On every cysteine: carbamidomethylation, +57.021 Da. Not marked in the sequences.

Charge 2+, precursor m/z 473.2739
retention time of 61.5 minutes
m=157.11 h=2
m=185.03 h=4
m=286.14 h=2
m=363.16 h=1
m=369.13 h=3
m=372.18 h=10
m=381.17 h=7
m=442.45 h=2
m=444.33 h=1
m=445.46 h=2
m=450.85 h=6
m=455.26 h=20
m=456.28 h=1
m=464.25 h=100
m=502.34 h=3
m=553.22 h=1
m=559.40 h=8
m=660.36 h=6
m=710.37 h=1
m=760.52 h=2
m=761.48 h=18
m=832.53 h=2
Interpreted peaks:
- y_4, 502.34
- y_5, 559.40
- y_6, 660.36
- y_7(2+), 381.17
- b_5, 444.33
- y_7-18(2+), 372.18
- b_4-18, 369.13
- y_7 or b_8, 761.48
- precursor-18(2+), 464.25
Potential peptides:
1. LATTGGFLR(+10.01) [0.99]
Elemental formula: C36[13C]6H70N8[15N]4O12 | Calculated mass: 944.5319 Da | Backbone bonds with an ion: 4 of 8 | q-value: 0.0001 | Protein match: Uncharacterized protein (NWMN_0447, A0A0H3K740) | Species: Staphylococcus aureus

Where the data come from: Material from Staphylococcus aureus subsp. aureus str. Newman was analysed. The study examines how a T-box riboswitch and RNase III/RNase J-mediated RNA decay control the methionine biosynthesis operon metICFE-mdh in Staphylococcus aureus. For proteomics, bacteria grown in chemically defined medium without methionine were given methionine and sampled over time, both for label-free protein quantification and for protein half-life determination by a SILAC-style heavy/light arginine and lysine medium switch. Proteolysis: trypsin. The peptide ions were fragmented by CID. The fragment scans are low resolution (about ±0.5 m/z).